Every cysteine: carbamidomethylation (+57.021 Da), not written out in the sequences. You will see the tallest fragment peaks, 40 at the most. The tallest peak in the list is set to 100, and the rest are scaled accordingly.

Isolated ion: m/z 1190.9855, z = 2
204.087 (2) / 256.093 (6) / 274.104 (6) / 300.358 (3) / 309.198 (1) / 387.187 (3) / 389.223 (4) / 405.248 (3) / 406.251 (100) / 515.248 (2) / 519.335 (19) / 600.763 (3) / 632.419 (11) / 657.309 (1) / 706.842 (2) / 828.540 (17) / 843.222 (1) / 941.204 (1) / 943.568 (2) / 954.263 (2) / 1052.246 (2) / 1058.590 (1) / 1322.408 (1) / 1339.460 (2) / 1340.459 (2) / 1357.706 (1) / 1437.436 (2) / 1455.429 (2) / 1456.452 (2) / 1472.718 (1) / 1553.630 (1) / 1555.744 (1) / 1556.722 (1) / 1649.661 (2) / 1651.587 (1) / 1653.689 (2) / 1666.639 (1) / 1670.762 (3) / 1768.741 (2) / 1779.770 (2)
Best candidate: DSALQDT[Phospho]DDS[Phospho]DDDPVLIPGAR[Label:13C(6)] (firm, 99%)
Mods: phosphorylation on T7, phosphorylation on S10 and a heavy SILAC label on R21
Mass error: +4.7 ppm
Matched intensity: 79%
Cleavages seen: 10 of 20
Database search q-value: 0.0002
Organism: Homo sapiens
Precursor neutral mass: 2379.956 Da
Order taken from the database: D1-A3, D6-D11, P14-V15, G19-R21
Matched peaks: y3 (309.20), y4 (406.25), y5 (519.34), y6 (632.42), y8 (828.54), y9 (943.57), y10 (1058.59), b3 (274.10), b4 (387.19), b5 (515.25), y4-NH3 (389.22), y16-H3PO4 (1768.74), b3-H2O (256.09)

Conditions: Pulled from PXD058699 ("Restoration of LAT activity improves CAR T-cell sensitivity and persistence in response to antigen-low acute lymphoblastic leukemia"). Sample: Homo sapiens. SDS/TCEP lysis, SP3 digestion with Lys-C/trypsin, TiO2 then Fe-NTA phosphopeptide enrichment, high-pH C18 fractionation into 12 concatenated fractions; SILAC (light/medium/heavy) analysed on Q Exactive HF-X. Conditions of this sample: strain: Jurkat (CD22BBz CAR clone) co-incubated with NALM6; material: cells; time: 15 min co-incubation; extract: phosphopeptides (TiO2 and Fe-NTA enrichment); fraction: high pH fraction 6. The digestion used trypsin. Data were collected with HCD fragmentation on Q Exactive HF-X.